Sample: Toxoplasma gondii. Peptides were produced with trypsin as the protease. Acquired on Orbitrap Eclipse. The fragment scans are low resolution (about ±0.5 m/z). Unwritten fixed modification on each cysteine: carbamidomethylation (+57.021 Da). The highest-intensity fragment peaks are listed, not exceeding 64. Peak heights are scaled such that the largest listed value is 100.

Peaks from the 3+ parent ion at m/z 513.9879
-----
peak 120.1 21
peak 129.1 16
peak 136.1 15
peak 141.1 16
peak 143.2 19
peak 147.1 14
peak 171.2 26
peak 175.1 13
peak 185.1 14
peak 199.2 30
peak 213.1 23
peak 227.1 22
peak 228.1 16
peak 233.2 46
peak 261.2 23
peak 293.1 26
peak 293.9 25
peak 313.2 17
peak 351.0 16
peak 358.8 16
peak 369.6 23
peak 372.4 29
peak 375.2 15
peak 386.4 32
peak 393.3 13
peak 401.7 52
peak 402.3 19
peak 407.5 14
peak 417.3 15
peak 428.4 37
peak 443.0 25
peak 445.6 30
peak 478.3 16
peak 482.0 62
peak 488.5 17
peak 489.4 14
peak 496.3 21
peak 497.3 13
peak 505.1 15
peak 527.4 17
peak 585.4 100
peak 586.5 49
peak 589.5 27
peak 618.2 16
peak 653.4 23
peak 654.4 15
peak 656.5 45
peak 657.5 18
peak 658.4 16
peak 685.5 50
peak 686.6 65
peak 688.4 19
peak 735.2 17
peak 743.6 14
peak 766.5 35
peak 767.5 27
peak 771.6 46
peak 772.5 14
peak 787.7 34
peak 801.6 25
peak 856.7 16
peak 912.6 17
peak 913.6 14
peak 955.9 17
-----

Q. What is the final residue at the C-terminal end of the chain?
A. It is arginine (R).

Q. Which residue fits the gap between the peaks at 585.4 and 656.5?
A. The gap is 71.1, which matches alanine (A), residue mass 71.0.

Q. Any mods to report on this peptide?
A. Modifications to report: none.

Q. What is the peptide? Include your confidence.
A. APHRPVLIAPLLSR (very strong, 99%)

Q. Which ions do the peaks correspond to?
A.
a2: 141.1
y1: 175.1
y3: 375.2
b7++: 386.4
b8++: 443.0
b9++: 478.3
y4: 488.5
y5: 585.4
y5 iso1: 586.5
y11++: 618.2
y6: 656.5
y6 iso1: 657.5
y12++: 686.6
y13++: 735.2
b7: 771.6
b7 iso1: 772.5

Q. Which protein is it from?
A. Transmembrane protein (TGME49_246580, A0A125YJ87), residues 173 to 186.

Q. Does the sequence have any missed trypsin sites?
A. There are none.

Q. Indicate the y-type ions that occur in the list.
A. y1, y3, y4, y5, y6, y11, y12 and y13.